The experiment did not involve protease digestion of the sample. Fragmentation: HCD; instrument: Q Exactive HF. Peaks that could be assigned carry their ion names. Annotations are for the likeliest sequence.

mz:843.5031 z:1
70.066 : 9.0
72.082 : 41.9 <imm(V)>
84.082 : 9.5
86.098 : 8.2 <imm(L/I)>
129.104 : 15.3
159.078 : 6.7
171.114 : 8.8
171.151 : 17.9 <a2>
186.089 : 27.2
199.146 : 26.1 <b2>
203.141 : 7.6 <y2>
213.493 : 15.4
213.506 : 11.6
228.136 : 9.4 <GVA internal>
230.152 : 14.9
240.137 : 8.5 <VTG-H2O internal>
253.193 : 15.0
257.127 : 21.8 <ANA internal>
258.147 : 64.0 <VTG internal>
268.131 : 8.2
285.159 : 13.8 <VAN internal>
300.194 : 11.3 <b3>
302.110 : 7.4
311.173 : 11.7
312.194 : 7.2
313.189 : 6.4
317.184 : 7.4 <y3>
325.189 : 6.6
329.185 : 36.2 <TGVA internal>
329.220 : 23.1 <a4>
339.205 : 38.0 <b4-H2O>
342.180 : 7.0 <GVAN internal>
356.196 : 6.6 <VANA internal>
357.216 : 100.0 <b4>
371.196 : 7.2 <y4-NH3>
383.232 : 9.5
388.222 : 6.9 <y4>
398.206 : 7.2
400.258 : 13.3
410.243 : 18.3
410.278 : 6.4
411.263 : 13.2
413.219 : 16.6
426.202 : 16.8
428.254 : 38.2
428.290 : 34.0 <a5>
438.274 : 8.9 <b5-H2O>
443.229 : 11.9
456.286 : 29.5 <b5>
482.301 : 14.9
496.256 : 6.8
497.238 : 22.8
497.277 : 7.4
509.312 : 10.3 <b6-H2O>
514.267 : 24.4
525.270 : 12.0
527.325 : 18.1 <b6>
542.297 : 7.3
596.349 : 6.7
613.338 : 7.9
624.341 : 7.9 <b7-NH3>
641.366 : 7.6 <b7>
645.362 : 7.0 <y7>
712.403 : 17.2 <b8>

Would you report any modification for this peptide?
No.

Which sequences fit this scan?
VVTGVANAL (very high)

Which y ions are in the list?
y2, y3, y4 and y7.

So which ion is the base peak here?
It is b4 at m/z 357.216: the first 4 residues (VVTG), charge 1+.

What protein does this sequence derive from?
Hemoglobin fetal subunit beta (P02081, Bos taurus), residues 132 to 140.

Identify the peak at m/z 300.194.
The peak at m/z 300.194 belongs to b3, i.e. the first 3 residues (VVT), charge 1+.